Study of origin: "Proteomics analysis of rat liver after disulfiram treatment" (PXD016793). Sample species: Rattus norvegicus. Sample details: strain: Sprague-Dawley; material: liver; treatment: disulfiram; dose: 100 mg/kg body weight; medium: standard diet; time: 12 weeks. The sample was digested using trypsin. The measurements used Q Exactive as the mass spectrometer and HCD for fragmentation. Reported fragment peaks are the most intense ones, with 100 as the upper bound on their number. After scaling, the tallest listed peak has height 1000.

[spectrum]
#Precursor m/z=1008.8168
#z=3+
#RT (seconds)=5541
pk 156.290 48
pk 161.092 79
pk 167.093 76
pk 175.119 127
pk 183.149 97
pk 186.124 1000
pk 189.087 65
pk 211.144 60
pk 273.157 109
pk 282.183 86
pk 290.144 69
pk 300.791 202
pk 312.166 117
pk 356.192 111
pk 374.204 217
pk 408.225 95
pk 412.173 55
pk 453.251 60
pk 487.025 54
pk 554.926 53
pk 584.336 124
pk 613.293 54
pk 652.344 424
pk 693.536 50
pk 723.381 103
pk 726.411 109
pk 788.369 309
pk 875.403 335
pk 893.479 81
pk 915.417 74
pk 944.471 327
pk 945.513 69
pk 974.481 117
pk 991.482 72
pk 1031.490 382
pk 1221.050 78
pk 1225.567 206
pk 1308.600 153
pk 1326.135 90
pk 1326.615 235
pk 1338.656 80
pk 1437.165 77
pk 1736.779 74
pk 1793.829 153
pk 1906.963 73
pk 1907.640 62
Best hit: TSGKPIAATMC[Carbamidomethyl]IGPEGDLH[Carbamidomethyl]GVSPGEC[Carbamidomethyl]AVR [tentative]
Neutral mass: 3023.429 Da
Peak annotations: GK internal (186.124) | y(10) (1031.490) | y(8) (875.403) | y(7) (788.369) | b(4) (374.204) | y(11) (1225.567) | y(17) (1793.829) | y(1) (175.119) | b(6) (584.336) | y(9) (974.481) | b(4)-H2O (356.192) | SGK internal (273.157) | b(8) (726.411) | PI-CO internal (183.149) | y(25)++ (1326.135) | PIA internal (282.183) | y(12) (1338.656) | a(2) (161.092) | y(23)++ (1221.050) | y(16) (1736.779) | b(2) (189.087) | PI internal (211.144) | b(5)-H2O (453.251) | y(11)++ (613.293)